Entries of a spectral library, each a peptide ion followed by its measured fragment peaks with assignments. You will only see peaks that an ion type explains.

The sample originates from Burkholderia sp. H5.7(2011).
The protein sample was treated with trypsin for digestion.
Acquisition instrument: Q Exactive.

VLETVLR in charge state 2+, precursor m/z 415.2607
72.081/0.95[immonium V] 74.060/0.03[immonium T] 84.045/0.04[immonium E-H2O] 86.097/1.00[immonium L/I] 102.055/0.04[immonium E] 173.128/0.02[internal TV-CO] 175.119/0.23[y1] 185.164/0.70[a2] 201.123/0.16[internal TV] 213.159/0.25[b2]
215.138/0.07[internal LE-CO] 243.134/0.03[internal LE] 271.175/0.06[y2-NH3] 288.203/0.02[y2] 387.272/0.03[y3] 488.319/0.27[y4] 599.350/0.11[y5-H2O] 617.360/0.75[y5] 730.445/0.14[y6]
Probability: 0.99

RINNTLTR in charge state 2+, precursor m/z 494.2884
74.060/0.13[immonium T] 86.097/0.38[immonium L/I] 112.087/0.18[immonium R-NH3] 157.109/0.04[y1-H2O] 158.092/0.12[y1-NH3] 175.119/0.64[y1] 259.140/0.15[y2-NH3] 389.250/0.11[y3] 485.281/0.07[prec-H2O++] 485.775/1.00[prec-NH3++]
498.280/0.05[b4] 599.324/0.17[b5] 684.419/0.04[a6] 712.407/0.14[b6] 718.385/0.17[y6] 813.449/0.14[b7] 831.461/0.18[y7]
Probability: 0.98

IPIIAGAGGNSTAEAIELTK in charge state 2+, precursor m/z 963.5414
147.114/0.06[y1] 183.150/0.38[a2] 185.128/0.05[internal IA] 197.130/0.04[internal LT-H2O] 211.144/0.90[b2] 215.141/0.04[internal LT] 248.162/0.13[y2] 296.233/0.06[a3] 313.190/0.04[internal IAGA] 324.229/1.00[b3]
361.246/0.16[y3] 395.268/0.34[internal PIIA] 409.320/0.18[a4] 437.314/0.27[b4] 452.290/0.04[internal PIIAG] 480.356/0.06[a5] 490.288/0.15[y4] 508.351/0.21[b5] 523.326/0.16[internal PIIAGA] 565.369/0.04[b6]
603.370/0.12[y5] 636.411/0.05[b7] 674.409/0.06[y6] 803.453/0.04[y7] 874.489/0.05[y8] 906.980/0.05[y19++] 955.030/0.06[prec-NH3++] 1062.570/0.11[y10] 1233.631/0.14[y12] 1290.657/0.39[y13]
1361.686/0.20[y14] 1418.720/0.63[y15] 1489.760/0.52[y16] 1602.839/0.23[y17]
Probability: 0.90

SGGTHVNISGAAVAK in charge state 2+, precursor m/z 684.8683
110.072/0.28[immonium H] 129.103/0.50[y1-H2O] 130.087/0.28[y1-NH3] 147.113/0.60[y1] 200.139/0.18[y2-H2O] 202.082/0.06[b3] 209.140/0.07[internal HV-CO] 218.150/1.00[y2] 237.135/0.09[internal HV] 287.135/0.06[internal SGAA]
317.219/0.28[y3] 388.255/0.16[y4] 412.194/0.31[a5] 422.178/0.19[b5-H2O] 440.189/0.62[b5] 446.718/0.09[b10-H2O++] 455.721/0.12[b10++] 482.237/0.09[b11-H2O++] 491.242/0.29[b11++] 511.262/0.31[a6]
516.316/0.15[y6] 521.251/0.07[b6-H2O] 526.758/0.20[b12++] 533.804/0.37[y11++] 539.258/0.50[b6] 584.328/0.07[y12++] 603.346/0.31[y7] 612.841/0.09[y13++] 641.350/0.06[y14++] 653.302/0.22[b7]
675.859/0.17[prec-H2O++] 676.356/0.25[prec-NH3++] 716.433/0.15[y8] 738.393/0.08[a8] 766.388/0.35[b8] 830.475/0.71[y9] 853.418/0.10[b9] 910.440/0.17[b10] 929.544/0.44[y10] 981.481/0.41[b11]
1035.497/0.07[b12-NH3] 1052.515/0.83[b12] 1066.599/0.10[y11] 1151.585/0.27[b13] 1222.625/0.12[b14]
Probability: 0.99

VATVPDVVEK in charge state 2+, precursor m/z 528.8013
84.081/0.08[immonium K-NH3] 129.102/0.17[y1-H2O] 130.086/0.05[y1-NH3] 143.118/0.50[a2] 147.112/0.07[y1] 171.113/0.39[b2] 173.128/0.19[internal TV-CO] 201.123/0.05[internal TV] 213.087/0.05[internal PD] 254.150/0.36[b3-H2O]
272.160/0.18[b3] 312.155/0.18[internal VPD] 343.689/0.25[y6++] 353.217/0.06[b4-H2O] 375.223/0.08[y3] 411.222/0.08[internal VPDV] 470.263/0.06[y9-H2O++] 474.287/0.15[y4] 540.269/0.07[internal PDVVE] 686.372/1.00[y6]
785.431/0.07[y7] 886.488/0.25[y8] 957.517/0.08[y9]
Probability: 0.99